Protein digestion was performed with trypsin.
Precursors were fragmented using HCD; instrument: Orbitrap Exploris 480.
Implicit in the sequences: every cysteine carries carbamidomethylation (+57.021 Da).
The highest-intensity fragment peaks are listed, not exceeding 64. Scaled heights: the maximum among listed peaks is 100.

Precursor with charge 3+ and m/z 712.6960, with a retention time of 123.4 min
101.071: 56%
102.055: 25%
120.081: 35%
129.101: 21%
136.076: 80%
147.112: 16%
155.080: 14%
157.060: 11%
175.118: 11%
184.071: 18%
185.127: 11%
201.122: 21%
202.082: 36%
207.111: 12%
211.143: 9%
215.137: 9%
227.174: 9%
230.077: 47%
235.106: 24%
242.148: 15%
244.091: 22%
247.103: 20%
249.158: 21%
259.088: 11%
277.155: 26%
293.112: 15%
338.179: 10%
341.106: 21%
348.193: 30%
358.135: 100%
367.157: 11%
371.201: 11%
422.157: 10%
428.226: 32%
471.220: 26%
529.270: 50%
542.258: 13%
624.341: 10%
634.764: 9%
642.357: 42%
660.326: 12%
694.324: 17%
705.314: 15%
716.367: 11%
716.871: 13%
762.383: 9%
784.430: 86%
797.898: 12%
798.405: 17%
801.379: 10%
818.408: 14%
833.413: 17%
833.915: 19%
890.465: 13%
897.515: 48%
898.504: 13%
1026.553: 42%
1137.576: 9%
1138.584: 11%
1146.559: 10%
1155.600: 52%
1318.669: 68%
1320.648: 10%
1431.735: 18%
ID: NDQLAYLYEELAALTGSHK [secure]
Intensity explained: 82%; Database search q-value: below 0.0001; Observed mass: 2135.066 Da
Fragment annotation:
147.11 → y1
371.20 → y3
428.23 → y4
529.27 → y5
642.36 → y6
784.43 → y8
897.52 → y9
1026.55 → y10
1155.60 → y11
1318.67 → y12
1431.74 → y13
716.37 → y13²⁺
797.90 → y14²⁺
833.41 → y15²⁺
230.08 → b2
358.14 → b3
471.22 → b4
542.26 → b5
705.31 → b6
818.41 → b7
129.10 → y1-H2O
624.34 → y6-H2O
348.19 → y7-H2O²⁺
1137.58 → y11-H2O
1138.58 → y11-NH3
341.11 → b3-NH3
801.38 → b7-NH3
202.08 → a2
185.13 → int(LA)
207.11 → int(AY-CO)
215.14 → int(LT)
235.11 → int(AY)
242.15 → int(QL)
244.09 → int(DQ)
249.16 → int(YL-CO)
277.16 → int(YL)
293.11 → int(YE)
422.16 → int(YEE)
101.07 → Imm-Q
102.06 → Imm-E
136.08 → Imm-Y
716.87 → y13²⁺ iso1
798.41 → y14²⁺ iso1
833.92 → y15²⁺ iso1